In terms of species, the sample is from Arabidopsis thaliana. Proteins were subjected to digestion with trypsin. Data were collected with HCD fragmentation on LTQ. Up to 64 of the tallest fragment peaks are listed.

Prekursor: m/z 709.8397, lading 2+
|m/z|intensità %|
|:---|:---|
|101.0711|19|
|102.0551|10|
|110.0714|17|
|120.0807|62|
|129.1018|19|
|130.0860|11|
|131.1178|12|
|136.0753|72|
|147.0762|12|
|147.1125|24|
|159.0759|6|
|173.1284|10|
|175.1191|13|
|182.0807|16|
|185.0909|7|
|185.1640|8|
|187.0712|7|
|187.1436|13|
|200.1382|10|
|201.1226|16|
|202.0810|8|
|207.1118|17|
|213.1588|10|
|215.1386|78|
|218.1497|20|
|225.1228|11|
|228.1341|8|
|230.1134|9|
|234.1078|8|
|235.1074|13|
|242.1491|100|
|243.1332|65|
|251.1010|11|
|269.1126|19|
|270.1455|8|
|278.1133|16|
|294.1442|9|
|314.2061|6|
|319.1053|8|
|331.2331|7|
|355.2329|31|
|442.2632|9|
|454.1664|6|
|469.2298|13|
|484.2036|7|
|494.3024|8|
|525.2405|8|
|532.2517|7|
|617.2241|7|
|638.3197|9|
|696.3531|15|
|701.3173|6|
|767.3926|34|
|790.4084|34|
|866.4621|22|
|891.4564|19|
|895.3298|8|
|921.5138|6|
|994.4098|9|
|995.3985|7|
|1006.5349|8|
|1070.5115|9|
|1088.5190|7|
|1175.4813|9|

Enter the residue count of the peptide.
Its length is 13 residues.

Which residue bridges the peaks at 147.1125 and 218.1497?
Observed difference: 71.0372. Matching residue: alanine (A). Residue mass: 71.0371.

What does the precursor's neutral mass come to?
The expression (m/z − 1.00728) × 2 evaluates to 1417.665 Da.

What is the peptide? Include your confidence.
FSNGM[+15.9949]VASDYLAK
Est. probability: 90%

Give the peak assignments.
120.0807  imm(F)
129.1018  y1-H2O
130.0860  y1-NH3
136.0753  imm(Y)
147.1125  y1
200.1382  y2-H2O
201.1226  y2-NH3
207.1118  a2
218.1497  y2
235.1074  b2
314.2061  y3-NH3
319.1053  internal-NGM[+15.9949]
331.2331  y3
696.3531  y6
701.3173  precursor-NH3²⁺
767.3926  y7
866.4621  y8
1070.5115  y10